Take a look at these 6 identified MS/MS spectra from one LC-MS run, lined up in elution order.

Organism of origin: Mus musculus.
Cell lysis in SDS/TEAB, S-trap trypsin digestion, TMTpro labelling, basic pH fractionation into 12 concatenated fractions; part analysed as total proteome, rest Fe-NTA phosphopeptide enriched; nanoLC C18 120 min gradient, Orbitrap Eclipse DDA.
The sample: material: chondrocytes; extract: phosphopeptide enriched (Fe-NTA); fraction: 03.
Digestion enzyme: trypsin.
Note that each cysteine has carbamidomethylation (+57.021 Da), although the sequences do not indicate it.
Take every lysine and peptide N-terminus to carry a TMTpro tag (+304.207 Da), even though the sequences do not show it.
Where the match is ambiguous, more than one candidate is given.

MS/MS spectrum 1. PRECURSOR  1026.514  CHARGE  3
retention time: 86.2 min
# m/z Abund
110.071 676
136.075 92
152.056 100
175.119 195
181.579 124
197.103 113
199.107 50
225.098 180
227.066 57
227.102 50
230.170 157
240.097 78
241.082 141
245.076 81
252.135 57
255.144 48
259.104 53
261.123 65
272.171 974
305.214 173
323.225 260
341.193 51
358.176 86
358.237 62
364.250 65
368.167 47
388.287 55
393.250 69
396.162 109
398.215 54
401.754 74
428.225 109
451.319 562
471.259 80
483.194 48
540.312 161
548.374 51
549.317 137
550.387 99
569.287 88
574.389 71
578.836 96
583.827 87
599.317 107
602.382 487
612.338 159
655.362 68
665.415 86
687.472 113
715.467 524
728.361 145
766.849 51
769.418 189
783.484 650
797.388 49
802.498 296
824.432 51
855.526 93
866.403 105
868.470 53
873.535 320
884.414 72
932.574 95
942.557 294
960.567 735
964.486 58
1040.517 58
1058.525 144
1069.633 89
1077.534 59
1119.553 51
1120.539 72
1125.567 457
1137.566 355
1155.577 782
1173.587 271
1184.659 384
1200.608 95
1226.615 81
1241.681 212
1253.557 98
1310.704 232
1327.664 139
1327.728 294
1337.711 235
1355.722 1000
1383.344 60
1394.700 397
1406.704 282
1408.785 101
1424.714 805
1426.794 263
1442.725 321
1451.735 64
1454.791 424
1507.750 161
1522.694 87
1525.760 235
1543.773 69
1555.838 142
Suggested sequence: SPLLSASHSGNVTPTAPPYLQESS[Phospho]PR
Reliability: 0.95
Annotated peaks:
y(1): 175.119
y(2): 272.171
y(10): 1253.557
y(13): 1522.694
b(3): 602.382
b(4): 715.467
b(5): 802.498
b(6): 873.535
b(7): 960.567
b(8)^2: 549.317
b(9): 1184.659
b(10): 1241.681
b(11): 1355.722
b(12): 1454.791
b(13): 1555.838
y(2)-NH3: 255.144
y(3)-H3PO4: 341.193
y(4)-H3PO4: 428.225
y(9)-H3PO4: 1058.525
y(10)-H3PO4: 1155.577
y(11)-H3PO4: 1226.615
y(12)-H3PO4: 1327.664
y(13)-H3PO4: 1424.714
y(14)-H3PO4: 1525.760
b(6)-H2O: 855.526
b(7)-H2O: 942.557
b(8)-H2O^2: 540.312
b(9)-H2O^2: 583.827
b(10)-H2O^2: 612.338
b(11)-H2O: 1337.711
b(13)-H2O^2: 769.418
b(15)-H2O^2: 868.470
a(1): 364.250
a(3): 574.389
a(4): 687.472
a(7): 932.574
a(11): 1327.728
a(12): 1426.794
SH-CO internal: 197.103
TP internal: 199.107
SH internal: 225.098
SGN internal: 259.104
PY internal: 261.123
PPY internal: 358.176
HSGN internal: 396.162
PPYL internal: 471.259
PPYLQ internal: 599.317
PPYLQE internal: 728.361
immonium H: 110.071
immonium Y: 136.075
cleaved tag: 305.214

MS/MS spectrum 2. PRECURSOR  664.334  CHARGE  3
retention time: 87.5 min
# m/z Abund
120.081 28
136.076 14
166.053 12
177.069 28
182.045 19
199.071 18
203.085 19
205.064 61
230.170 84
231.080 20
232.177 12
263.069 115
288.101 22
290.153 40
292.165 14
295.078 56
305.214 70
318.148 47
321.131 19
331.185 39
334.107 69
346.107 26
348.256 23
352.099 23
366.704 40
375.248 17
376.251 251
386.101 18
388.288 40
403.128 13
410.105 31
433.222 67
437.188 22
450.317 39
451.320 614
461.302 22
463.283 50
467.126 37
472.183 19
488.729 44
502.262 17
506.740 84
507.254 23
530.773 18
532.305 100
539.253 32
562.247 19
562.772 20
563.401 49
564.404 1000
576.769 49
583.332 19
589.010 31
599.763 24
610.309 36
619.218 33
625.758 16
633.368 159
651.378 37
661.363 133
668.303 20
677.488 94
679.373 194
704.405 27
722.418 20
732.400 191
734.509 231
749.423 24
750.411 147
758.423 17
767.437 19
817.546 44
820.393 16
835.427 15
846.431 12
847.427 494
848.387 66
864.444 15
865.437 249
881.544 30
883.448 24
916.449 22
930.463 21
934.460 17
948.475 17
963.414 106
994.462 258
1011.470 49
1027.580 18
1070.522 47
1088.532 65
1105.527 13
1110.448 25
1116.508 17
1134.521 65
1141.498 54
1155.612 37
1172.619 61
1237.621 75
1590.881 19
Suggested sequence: ASS[Phospho]FADM[Oxidation]M[Oxidation]GILK
Reliability: 0.98
Annotated peaks:
y(1): 451.320
y(2): 564.404
y(3): 677.488
y(4): 734.509
y(5): 881.544
y(11)^3: 539.253
b(1): 376.251
b(2): 463.283
b(5): 848.387
b(6): 963.414
b(7): 1110.448
y(5)-CH4SO: 817.546
b(3)-H3PO4: 532.305
b(4)-H3PO4: 679.373
b(5)-H3PO4: 750.411
b(6)-H3PO4: 865.437
a(1): 348.256
a(5): 820.393
M[Oxidation]G-CO internal: 177.069
M[Oxidation]G internal: 205.064
DM[Oxidation] internal: 263.069
M[Oxidation]M[Oxidation] internal: 295.078
M[Oxidation]GI internal: 318.148
ADM[Oxidation] internal: 334.107
M[Oxidation]M[Oxidation]G internal: 352.099
DM[Oxidation]M[Oxidation] internal: 410.105
DM[Oxidation]M[Oxidation]G internal: 467.126
immonium F: 120.081
cleaved tag: 305.214

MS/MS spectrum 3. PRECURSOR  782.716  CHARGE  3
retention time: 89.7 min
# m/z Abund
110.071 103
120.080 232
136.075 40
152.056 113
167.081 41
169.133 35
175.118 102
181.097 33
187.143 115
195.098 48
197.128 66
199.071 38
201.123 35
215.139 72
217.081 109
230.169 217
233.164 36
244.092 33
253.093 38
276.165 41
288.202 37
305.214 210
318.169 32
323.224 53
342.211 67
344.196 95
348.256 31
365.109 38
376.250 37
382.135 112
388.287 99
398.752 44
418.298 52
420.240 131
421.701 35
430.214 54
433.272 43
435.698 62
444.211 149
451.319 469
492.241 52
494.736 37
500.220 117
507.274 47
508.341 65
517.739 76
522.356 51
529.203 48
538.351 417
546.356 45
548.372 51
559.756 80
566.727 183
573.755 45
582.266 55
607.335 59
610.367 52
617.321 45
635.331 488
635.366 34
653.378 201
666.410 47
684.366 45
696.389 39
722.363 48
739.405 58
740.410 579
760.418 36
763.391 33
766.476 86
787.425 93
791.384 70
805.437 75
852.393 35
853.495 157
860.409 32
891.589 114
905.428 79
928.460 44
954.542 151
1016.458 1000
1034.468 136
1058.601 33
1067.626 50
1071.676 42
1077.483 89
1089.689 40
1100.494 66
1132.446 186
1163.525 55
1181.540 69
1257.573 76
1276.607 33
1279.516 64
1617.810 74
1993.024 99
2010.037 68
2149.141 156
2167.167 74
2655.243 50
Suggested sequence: DSQSS[Phospho]NEFLTISDSK
Reliability: 0.98
Annotated peaks:
y(1): 451.319
y(2): 538.351
y(3): 653.378
y(4): 740.410
y(5): 853.495
y(6): 954.542
y(7): 1067.626
b(1): 420.240
b(2): 507.274
b(3): 635.331
b(4): 722.363
b(7): 1132.446
b(8): 1279.516
y(3)-H2O: 635.366
b(3)-H2O: 617.321
b(5)-H3PO4: 791.384
b(6)-H3PO4: 905.428
b(7)-H3PO4: 1034.468
b(8)-H3PO4: 1181.540
a(3): 607.335
immonium F: 120.080
cleaved tag: 305.214

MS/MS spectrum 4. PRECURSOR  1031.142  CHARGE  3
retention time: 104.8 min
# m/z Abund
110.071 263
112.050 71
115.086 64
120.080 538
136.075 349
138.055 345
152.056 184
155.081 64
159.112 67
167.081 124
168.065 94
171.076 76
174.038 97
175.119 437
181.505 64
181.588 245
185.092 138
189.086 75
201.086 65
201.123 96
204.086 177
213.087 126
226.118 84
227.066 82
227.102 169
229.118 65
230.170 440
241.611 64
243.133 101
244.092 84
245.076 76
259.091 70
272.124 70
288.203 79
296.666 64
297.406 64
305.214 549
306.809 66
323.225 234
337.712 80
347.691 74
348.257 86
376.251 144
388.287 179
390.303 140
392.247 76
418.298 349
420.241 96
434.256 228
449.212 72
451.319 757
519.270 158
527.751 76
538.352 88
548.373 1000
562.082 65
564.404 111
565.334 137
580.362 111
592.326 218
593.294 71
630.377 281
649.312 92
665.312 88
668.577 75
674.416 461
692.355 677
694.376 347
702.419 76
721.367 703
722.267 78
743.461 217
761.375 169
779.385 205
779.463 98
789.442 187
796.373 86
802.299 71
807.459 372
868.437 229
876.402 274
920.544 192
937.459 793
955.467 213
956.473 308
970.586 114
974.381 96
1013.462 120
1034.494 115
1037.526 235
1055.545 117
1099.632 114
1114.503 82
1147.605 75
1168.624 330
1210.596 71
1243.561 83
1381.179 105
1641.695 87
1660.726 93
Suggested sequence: LM[Oxidation]ELLNETSPSSQETHDS[Phospho]PFCLR
Reliability: 0.99
Annotated peaks:
y(1): 175.119
y(2): 288.203
y(5): 692.355
y(7): 974.381
b(1): 418.298
b(2): 565.334
b(3): 694.376
b(4): 807.459
b(5): 920.544
y(6)-H3PO4: 761.375
y(7)-H3PO4: 876.402
y(8)-H3PO4: 1013.462
y(9)-H3PO4: 1114.503
y(10)-H3PO4: 1243.561
b(3)-CH4SO: 630.377
b(4)-CH4SO: 743.461
b(4)-H2O: 789.442
b(6)-CH4SO: 970.586
b(7)-CH4SO: 1099.632
a(1): 390.303
a(4): 779.463
SPS internal: 272.124
immonium H: 110.071
immonium F: 120.080
cleaved tag: 305.214

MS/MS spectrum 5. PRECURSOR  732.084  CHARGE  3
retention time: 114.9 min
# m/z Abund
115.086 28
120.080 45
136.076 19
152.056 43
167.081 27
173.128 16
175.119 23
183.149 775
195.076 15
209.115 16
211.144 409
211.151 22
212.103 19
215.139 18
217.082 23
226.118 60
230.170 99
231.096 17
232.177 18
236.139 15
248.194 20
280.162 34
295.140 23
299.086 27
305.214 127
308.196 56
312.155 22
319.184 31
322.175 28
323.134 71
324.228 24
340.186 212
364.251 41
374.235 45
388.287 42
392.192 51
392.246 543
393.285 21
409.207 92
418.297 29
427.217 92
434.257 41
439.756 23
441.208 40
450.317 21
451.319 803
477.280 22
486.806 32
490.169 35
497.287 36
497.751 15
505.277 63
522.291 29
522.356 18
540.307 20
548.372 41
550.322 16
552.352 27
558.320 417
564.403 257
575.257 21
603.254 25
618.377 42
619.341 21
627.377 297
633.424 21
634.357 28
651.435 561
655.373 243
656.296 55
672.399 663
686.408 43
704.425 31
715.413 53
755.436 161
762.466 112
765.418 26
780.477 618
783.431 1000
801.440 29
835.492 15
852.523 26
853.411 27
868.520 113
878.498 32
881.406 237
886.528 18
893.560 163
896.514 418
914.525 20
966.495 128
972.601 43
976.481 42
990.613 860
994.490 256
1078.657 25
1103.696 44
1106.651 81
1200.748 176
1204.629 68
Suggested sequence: SPS[Phospho]PQLPLPIESIK
Reliability: 0.99
Annotated peaks:
y(1): 451.319
y(2): 564.403
y(3): 651.435
y(4): 780.477
y(5): 893.560
y(6): 990.613
y(7): 1103.696
y(7)^2: 552.352
y(8): 1200.748
b(1): 392.246
b(3): 656.296
b(5): 881.406
b(6): 994.490
b(8): 1204.629
y(3)-H2O: 633.424
y(4)-H2O: 762.466
y(6)-H2O: 972.601
y(6)-H2O^2: 486.806
b(3)-H3PO4: 558.320
b(4)-H3PO4: 655.373
b(5)-H3PO4: 783.431
b(6)-H3PO4: 896.514
b(6)-H2O: 976.481
b(8)-H3PO4: 1106.651
a(1): 364.251
a(5): 853.411
a(6): 966.495
LP-CO internal: 183.149
LP internal: 211.144
ES internal: 217.082
PQ internal: 226.118
PLP internal: 308.196
PIE-H2O internal: 322.175
LPL internal: 324.228
PIE internal: 340.186
PIES internal: 427.217
PS[Phospho]PQ internal: 490.169
PLPIE internal: 550.322
PS[Phospho]PQL internal: 603.254
cleaved tag: 305.214

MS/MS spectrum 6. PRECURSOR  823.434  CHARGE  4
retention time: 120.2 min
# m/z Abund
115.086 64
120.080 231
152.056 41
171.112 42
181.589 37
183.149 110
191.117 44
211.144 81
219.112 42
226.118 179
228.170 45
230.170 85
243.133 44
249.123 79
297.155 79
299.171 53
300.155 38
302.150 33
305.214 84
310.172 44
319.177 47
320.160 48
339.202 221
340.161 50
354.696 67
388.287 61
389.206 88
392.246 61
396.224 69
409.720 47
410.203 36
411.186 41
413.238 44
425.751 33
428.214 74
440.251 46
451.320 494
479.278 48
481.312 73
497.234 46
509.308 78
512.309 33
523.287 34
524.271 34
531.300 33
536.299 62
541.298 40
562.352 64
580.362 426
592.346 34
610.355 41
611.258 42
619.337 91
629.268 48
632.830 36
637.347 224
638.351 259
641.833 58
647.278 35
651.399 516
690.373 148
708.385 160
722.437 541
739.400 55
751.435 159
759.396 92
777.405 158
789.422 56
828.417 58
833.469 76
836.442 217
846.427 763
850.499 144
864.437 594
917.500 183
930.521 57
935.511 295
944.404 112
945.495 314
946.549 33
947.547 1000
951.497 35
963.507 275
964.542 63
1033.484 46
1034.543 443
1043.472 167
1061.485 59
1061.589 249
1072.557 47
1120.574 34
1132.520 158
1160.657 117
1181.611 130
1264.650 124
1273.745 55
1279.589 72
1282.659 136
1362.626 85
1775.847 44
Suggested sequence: SSGTAS[Phospho]SVAFTPLQGLEIVNPQAAEK
Reliability: 0.98
Annotated peaks:
y(1): 451.320
y(2): 580.362
y(3): 651.399
y(4): 722.437
y(5): 850.499
y(5)^2: 425.751
y(6): 947.547
y(7): 1061.589
y(7)^2: 531.300
y(8): 1160.657
y(9): 1273.745
b(1): 392.246
b(2): 479.278
b(3): 536.299
b(4): 637.347
b(5): 708.385
b(8): 1061.485
b(9): 1132.520
b(10): 1279.589
b(15): 1775.847
y(2)-H2O: 562.352
y(5)-NH3: 833.469
y(6)-NH3: 930.521
b(4)-H2O: 619.337
b(5)-H2O: 690.373
b(6)-H3PO4: 777.405
b(7)-H3PO4: 864.437
b(7)-H2O: 944.404
b(8)-H3PO4: 963.507
b(8)-H2O: 1043.472
b(9)-H3PO4: 1034.543
b(10)-H3PO4: 1181.611
b(11)-H3PO4: 1282.659
b(11)-H2O: 1362.626
a(8): 1033.484
VA internal: 171.112
PL-CO internal: 183.149
AF-CO internal: 191.117
PL internal: 211.144
AF internal: 219.112
PQ internal: 226.118
LE internal: 243.133
FT internal: 249.123
PQA internal: 297.155
LQG internal: 299.171
GLE internal: 300.155
AFT-H2O internal: 302.150
AFT internal: 320.160
PLQ internal: 339.202
NPQ internal: 340.161
PLQG internal: 396.224
GLEI internal: 413.238
QGLE internal: 428.214
TPLQ internal: 440.251
PQAAE internal: 497.234
PLQGL internal: 509.308
PLQGLE internal: 638.351
immonium F: 120.080
cleaved tag: 305.214